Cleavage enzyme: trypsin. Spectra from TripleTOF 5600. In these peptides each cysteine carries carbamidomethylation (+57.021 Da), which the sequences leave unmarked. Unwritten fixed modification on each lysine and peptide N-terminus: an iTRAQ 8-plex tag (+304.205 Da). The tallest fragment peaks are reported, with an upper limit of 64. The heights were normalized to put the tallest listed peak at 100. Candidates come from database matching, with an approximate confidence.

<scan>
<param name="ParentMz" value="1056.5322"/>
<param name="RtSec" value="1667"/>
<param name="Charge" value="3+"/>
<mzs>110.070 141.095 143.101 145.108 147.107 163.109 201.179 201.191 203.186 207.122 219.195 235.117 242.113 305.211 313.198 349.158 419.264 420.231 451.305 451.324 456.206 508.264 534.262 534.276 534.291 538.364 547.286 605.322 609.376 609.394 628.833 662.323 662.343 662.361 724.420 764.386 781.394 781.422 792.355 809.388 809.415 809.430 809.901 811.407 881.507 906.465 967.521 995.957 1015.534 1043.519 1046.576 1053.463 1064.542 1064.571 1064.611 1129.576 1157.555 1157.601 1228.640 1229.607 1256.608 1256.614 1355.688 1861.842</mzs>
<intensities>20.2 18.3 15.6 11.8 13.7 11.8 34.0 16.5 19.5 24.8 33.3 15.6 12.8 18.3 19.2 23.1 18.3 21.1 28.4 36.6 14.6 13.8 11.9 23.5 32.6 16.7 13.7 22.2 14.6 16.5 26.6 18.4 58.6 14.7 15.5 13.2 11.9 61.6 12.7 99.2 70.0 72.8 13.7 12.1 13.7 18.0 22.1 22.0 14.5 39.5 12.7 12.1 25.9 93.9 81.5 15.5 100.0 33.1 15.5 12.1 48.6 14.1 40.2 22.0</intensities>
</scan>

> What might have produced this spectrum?
N[Deamidated]NAGFPHNVVFDEDEIPSGVDASK (probable); or NN[Deamidated]AGFPHNVVFDEDEIPSGVDASK (unlikely)
Positional isomers that this scan does not fully resolve.

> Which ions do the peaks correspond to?
110.070 = H immonium, 242.113 = int(PSG), 305.211 = whole tag, 349.158 = int(PHN), 420.231 = b1, 451.324 = y1, 456.206 = int(PSGVD), 534.276 = b2, 605.322 = b3, 609.394 = y3, 662.343 = b4, 724.420 = y4, 809.415 = b5, 906.465 = b6, 967.521 = y7, 995.957 = b15++, 1043.519 = b7, 1046.576 = y8-H2O, 1064.571 = y8, 1157.555 = b8, 1228.640 = a9, 1256.614 = b9, 1355.688 = b10, 1861.842 = b14

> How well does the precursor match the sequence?
The computed m/z is 1056.5296; the error is therefore +2.5 ppm.

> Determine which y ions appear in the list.
y1, y3, y4, y7 and y8.

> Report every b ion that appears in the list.
b1, b2, b3, b4, b5, b6, b7, b8, b9, b10, b14 and b15.